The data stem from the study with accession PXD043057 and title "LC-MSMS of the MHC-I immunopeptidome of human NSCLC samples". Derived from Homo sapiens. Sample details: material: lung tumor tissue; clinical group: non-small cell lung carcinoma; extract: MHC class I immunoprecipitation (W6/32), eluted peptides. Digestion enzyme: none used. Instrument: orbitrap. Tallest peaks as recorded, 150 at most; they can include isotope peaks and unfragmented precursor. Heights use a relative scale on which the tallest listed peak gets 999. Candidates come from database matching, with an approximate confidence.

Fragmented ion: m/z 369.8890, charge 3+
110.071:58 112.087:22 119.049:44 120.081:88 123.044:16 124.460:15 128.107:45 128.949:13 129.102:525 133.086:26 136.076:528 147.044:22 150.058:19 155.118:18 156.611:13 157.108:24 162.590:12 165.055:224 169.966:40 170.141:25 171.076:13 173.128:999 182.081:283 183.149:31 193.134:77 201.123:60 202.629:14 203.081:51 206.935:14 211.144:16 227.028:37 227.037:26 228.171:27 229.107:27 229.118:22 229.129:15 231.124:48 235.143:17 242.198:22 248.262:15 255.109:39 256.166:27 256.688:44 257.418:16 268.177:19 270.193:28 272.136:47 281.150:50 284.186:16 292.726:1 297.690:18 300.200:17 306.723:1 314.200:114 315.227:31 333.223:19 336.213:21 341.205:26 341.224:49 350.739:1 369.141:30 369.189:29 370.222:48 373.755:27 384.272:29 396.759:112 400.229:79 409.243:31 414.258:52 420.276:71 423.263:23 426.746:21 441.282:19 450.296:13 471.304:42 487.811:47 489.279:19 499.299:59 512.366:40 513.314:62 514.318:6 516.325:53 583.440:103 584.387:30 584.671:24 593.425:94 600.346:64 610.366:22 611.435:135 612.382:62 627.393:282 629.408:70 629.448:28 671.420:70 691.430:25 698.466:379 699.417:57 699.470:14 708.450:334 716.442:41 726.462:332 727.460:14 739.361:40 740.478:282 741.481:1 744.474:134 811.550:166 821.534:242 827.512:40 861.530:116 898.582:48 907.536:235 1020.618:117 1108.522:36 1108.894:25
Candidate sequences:
1. SLDRKVKVY, probability 0.99
Monoisotopic mass: 1106.6448 Da
Explained intensity: 35%
Bond coverage: 7 of 8
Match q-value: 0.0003
From protein: U3 small nucleolar RNA-associated protein 15 homolog (UTP15, Q8TED0)
Location: 267-275
Protein's organism: Homo sapiens
Observed mass: 1106.645 Da
Residues the ladder does not order: R4-K5
Peak identities: 173.128 a2 | 136.076 Y immonium | 182.081 y1 | 907.536 y7 | 1020.618 y8 | 396.759 y6(2+) | 400.229 int DRK | 671.420 a6 | 600.346 b5 | 513.314 int LDRK | 201.123 b2 | 499.299 int DRKV | 699.417 b6 | 414.258 b7(2+) | 281.150 y2 | 512.366 int RKVK | 827.512 b7 | 409.243 y3 | 384.272 int RKV | 341.205 b6-H2O(2+) | 112.087 R-NH3 immonium | 514.318 int LDRK iso1